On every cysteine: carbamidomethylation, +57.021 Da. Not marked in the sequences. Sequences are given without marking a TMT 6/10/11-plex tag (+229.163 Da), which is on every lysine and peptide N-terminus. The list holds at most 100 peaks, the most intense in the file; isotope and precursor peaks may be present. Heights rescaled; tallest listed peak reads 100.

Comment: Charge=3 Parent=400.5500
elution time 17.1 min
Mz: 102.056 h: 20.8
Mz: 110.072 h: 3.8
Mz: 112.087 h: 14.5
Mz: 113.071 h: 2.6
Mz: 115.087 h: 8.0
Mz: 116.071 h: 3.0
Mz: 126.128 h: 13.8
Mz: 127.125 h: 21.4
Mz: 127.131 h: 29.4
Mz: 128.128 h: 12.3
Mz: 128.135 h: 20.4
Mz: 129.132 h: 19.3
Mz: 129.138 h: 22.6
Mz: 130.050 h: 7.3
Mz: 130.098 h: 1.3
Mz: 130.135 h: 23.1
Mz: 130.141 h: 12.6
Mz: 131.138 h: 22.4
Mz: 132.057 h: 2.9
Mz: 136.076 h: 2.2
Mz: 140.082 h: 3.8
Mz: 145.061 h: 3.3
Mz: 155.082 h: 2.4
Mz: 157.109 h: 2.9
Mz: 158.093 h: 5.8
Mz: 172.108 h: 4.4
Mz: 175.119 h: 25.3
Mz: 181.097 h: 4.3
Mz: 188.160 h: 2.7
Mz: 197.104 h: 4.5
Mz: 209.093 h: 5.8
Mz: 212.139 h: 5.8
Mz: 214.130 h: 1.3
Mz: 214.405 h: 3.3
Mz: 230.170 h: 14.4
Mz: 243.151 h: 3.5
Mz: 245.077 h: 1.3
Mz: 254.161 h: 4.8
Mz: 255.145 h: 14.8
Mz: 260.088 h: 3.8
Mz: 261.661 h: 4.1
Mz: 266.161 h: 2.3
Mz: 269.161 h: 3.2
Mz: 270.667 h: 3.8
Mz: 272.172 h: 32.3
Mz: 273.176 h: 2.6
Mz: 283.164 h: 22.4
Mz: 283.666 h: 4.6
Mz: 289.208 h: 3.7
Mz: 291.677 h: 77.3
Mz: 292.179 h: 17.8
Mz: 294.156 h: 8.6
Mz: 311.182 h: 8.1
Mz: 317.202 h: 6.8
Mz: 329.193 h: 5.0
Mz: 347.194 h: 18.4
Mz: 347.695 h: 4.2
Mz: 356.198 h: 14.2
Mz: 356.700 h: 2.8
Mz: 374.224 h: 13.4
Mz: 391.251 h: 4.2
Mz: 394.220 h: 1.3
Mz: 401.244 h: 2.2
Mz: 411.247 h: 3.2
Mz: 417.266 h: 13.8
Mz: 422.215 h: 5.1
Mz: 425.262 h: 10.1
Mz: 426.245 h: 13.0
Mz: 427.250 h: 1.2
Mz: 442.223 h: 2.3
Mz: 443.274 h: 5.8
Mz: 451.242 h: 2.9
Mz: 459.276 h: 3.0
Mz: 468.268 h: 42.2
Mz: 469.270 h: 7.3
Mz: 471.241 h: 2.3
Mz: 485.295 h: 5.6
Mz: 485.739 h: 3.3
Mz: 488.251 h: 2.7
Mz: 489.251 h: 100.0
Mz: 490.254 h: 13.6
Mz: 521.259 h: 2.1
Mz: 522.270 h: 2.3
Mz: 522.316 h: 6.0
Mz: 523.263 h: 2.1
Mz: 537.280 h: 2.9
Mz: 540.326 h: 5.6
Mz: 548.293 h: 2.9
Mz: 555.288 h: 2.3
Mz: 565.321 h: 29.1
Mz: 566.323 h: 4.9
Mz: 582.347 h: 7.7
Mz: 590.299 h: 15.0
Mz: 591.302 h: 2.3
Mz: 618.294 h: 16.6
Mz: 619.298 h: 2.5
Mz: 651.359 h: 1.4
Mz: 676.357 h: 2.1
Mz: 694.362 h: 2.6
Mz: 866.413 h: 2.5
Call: SGDEPGRPR (firm, 99%)
Calculated mass: 1198.6257 Da
Error: +2.0 ppm
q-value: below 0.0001
Protein: Striated muscle-specific serine/threonine-protein kinase (Speg, Q62407)
Protein positions: 569-577
Protein's organism: Mus musculus
Observed mass: 1198.628 Da
Assigned peaks: 175.119 (y1), 272.172 (y2), 485.295 (y4), 243.151 (y4++), 582.347 (y5), 291.677 (y5++), 356.198 (y6++), 442.223 (y8++), 317.202 (b1), 374.224 (b2), 489.251 (b3), 618.294 (b4), 157.109 (y1-H2O), 158.093 (y1-NH3), 254.161 (y2-H2O), 255.145 (y2-NH3), 411.247 (y3-NH3), 468.268 (y4-NH3), 565.321 (y5-NH3), 283.164 (y5-NH3++), 694.362 (y6-NH3), 347.194 (y6-H2O++), 866.413 (y8-NH3), 471.241 (b3-H2O), 289.208 (a1), 590.299 (a4), 155.082 (internal-PG), 214.130 (internal-GR), 245.077 (internal-DE), 311.182 (internal-PGR), 102.056 (E immonium), 112.087 (R-NH3 immonium), 230.170 (whole tag), 126.128 (reporter ion), 127.125 (reporter ion), 127.131 (reporter ion), 128.128 (reporter ion), 128.135 (reporter ion), 129.132 (reporter ion), 129.138 (reporter ion), 130.135 (reporter ion), 130.141 (reporter ion), 131.138 (reporter ion), 273.176 (y2 isotope), 283.666 (y5-NH3++ isotope), 292.179 (y5++ isotope), 347.695 (y6-H2O++ isotope), 356.700 (y6++ isotope), 469.270 (y4-NH3 isotope), 490.254 (b3 isotope), 566.323 (y5-NH3 isotope), 591.302 (a4 isotope), 619.298 (b4 isotope)

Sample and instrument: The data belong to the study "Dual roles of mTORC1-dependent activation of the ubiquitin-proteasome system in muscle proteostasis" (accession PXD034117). Origin (species): Mus musculus. Sample details: material: skeletal muscle. For digestion, trypsin was used. Acquired on Q Exactive HF.